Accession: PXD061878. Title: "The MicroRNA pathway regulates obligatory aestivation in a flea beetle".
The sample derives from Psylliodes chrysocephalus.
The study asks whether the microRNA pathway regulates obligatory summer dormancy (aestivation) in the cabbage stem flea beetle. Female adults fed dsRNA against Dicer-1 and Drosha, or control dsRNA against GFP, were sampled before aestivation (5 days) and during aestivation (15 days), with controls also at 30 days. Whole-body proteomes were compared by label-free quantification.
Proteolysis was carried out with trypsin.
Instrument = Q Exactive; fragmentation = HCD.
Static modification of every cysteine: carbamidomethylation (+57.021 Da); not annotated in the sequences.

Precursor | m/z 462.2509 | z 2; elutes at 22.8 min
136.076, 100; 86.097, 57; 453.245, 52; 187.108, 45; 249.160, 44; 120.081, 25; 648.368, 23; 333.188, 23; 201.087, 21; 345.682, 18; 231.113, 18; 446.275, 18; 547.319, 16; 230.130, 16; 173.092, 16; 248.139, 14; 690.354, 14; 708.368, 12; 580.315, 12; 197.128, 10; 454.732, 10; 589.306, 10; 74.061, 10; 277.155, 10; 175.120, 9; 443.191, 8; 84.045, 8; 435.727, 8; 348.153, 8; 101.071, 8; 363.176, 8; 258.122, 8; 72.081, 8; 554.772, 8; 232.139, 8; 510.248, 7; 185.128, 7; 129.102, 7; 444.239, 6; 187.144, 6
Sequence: QFTTLTGR [very high, 99%]
Modifications: none; Chemical formula: C40H66N12O13; Error: +0.0 ppm; Cleavages seen: 6 of 7; Protein: Glucosidase II subunit alpha (PSYICH_LOCUS11686, A0A9P0D693); Position in protein: 307-314; Protein's organism: Psylliodes chrysocephalus; Order taken from the database: Q1-F2
Peak labels:
74.061,immonium T
84.045,immonium Q-NH3
86.097,immonium L/I
101.071,a1+
120.081,immonium F
175.120,y1+
232.139,y2+
248.139,a2+
258.122,b2-H2O+
333.188,y3+
446.275,y4+
453.245,precursor-H2O++
547.319,y5+
648.368,y6+